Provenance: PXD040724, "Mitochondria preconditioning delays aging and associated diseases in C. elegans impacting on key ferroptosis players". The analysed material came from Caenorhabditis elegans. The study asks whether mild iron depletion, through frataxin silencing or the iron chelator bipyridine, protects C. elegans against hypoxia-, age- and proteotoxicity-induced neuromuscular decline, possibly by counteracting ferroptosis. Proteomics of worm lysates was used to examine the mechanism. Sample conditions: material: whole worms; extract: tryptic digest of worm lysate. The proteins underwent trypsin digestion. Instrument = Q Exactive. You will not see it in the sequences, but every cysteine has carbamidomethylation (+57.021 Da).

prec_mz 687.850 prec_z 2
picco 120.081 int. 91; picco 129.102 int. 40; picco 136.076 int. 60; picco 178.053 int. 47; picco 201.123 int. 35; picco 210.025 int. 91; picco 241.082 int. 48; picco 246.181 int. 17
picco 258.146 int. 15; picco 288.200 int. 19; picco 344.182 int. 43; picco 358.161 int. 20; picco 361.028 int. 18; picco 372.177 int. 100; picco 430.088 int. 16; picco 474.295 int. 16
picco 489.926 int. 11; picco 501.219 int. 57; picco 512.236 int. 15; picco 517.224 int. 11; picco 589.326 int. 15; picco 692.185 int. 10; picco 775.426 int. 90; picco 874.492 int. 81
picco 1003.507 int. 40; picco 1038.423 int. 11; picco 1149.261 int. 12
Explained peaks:
- 246.181: y2
- 474.295: y4
- 589.326: y5
- 775.426: y7
- 874.492: y8
- 372.177: b3
- 501.219: b4
- 129.102: y1-H2O
- 241.082: b2-H2O
- 344.182: a3
- 358.161: int. DLE
Best candidate: (ac)-TDLEVSVDDLVK - 0.99
Mods: acetylation on the N-terminus
Elemental formula: C59H99N13O24
Theoretical neutral mass: 1373.6926 Da
Explained intensity: 51%
Bond coverage: 6 of 11
Organism: Caenorhabditis elegans
Neutral mass: 1373.685 Da